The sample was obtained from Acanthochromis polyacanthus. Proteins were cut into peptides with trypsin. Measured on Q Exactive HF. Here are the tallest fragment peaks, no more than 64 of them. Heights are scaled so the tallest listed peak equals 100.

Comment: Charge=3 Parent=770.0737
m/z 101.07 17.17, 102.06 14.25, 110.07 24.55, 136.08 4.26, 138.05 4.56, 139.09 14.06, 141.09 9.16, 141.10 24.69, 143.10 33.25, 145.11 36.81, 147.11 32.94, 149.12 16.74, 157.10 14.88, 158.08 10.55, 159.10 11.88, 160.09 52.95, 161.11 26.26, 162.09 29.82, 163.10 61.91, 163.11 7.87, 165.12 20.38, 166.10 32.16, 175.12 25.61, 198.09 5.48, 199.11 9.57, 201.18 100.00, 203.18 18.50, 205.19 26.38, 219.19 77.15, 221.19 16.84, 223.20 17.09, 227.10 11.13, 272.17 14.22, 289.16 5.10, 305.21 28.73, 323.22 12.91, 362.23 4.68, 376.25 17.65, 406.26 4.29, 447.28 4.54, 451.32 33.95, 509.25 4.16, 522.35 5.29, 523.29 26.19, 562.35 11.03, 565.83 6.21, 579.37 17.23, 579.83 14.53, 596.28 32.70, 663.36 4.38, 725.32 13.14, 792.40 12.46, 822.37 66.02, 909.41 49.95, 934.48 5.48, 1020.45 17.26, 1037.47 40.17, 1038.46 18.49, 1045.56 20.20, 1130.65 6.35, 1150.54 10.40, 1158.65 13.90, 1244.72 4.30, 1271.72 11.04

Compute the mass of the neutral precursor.
Take the m/z, subtract 1.00728, multiply what remains by 3, and you get 2307.199 Da.

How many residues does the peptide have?
Number of residues: 19.

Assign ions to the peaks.
175.12: y1; 289.16: y3; 509.25: y5; 596.28: y6; 725.32: y7; 822.37: y8; 909.41: y9; 1037.47: y10; 1150.54: y11; 406.26: b1; 562.35: b2; 1045.56: b7; 523.29: b7++; 1158.65: b8; 579.83: b8++; 1271.72: b9; 1020.45: y10-NH3; 1130.65: a8; 101.07: imm(Q); 102.06: imm(E); 136.08: imm(Y); 305.21: cleaved tag

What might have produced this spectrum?
1. (+304.21)-TRPQSGNLLQSPESGYGGR	0.90

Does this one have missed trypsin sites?
Missed sites: 0.

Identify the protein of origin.
Synaptic Ras GTPase activating protein 1b (A0A3Q1HWS6), residues 1119 to 1137; it is shared, with other genes numbering 2.

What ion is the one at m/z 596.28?
m/z 596.28 corresponds to y6, i.e. the last 6 residues (SGYGGR), charge 1+.